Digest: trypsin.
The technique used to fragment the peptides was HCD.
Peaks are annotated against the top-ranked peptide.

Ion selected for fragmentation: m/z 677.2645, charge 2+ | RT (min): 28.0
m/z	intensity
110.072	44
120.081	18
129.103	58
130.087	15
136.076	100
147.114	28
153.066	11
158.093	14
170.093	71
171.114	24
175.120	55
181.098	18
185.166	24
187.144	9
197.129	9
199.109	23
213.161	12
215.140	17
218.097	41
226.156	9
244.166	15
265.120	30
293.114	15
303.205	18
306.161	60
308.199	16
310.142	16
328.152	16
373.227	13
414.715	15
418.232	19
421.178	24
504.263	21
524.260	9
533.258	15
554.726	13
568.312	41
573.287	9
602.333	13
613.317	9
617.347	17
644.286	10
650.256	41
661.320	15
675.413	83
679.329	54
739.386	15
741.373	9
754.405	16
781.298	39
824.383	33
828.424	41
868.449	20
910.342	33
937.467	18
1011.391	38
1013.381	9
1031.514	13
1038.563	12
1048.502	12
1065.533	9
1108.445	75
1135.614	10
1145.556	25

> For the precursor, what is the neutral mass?
Take the m/z, subtract 1.00728, multiply what remains by 2, and you get 1352.514 Da.

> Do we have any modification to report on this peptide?
No, none to report.

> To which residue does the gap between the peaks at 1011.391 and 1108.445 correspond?
The two peaks differ by 97.054; this matches proline (P), residue mass 97.053.

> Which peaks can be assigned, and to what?
175.120: y1
306.161: y2
650.256: y6
781.298: y7
910.342: y8
1011.391: y9
1108.445: y10
554.726: y10^2
158.093: y1-NH3
218.097: a2
310.142: internal PTE-H2O
328.152: internal PTE

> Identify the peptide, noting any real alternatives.
NMPTEMGGDDMR (confident)

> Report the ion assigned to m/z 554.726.
At m/z 554.726 the ion is y10^2, which denotes the last 10 residues (PTEMGGDDMR), charge 2+.

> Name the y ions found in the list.
y1, y2, y6, y7, y8, y9 and y10.